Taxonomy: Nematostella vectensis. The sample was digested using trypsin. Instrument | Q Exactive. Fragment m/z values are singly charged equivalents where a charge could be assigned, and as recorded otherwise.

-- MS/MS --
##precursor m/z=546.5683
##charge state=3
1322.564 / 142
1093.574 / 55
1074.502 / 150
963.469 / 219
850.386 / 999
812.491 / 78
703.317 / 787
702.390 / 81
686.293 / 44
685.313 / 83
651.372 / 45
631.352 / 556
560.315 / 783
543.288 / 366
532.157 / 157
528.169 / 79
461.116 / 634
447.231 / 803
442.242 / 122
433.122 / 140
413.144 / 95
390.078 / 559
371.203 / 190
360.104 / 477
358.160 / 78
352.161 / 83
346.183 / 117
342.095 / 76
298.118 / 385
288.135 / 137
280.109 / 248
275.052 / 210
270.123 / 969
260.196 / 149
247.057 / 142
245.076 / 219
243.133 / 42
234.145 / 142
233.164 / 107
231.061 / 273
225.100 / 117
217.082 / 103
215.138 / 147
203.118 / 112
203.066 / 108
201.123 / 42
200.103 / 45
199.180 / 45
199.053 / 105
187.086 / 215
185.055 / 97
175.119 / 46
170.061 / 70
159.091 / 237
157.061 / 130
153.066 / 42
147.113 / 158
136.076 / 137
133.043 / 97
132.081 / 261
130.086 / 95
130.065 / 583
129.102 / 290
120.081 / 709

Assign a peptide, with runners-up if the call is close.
{"EWDDELFC[+57.0215]TAHSK": "almost certain, 99%"}

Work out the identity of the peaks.
120.081: imm. F, 129.102: y1-H2O, 130.086: y1-NH3, 133.043: imm. C(cam), 147.113: y1, 159.091: imm. W, 234.145: y2, 288.135: a2, 298.118: b2-H2O, 342.095: DDE-H2O internal, 352.161: y6²⁺, 358.160: DEL internal, 360.104: DDE internal, 371.203: y3, 413.144: b3-H2O, 442.242: y4, 528.169: b4-H2O, 543.288: y5, 685.313: y6-H2O, 686.293: y6-NH3, 703.317: y6, 850.386: y7, 963.469: y8, 1074.502: y9-H2O, 1322.564: y11

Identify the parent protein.
GH18 domain-containing protein (NEMVEDRAFT_v1g171613, A7SKK4), residues 78 to 90.

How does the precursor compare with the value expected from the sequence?
Compared with the calculated m/z (546.5682), the error amounts to +0.2 ppm.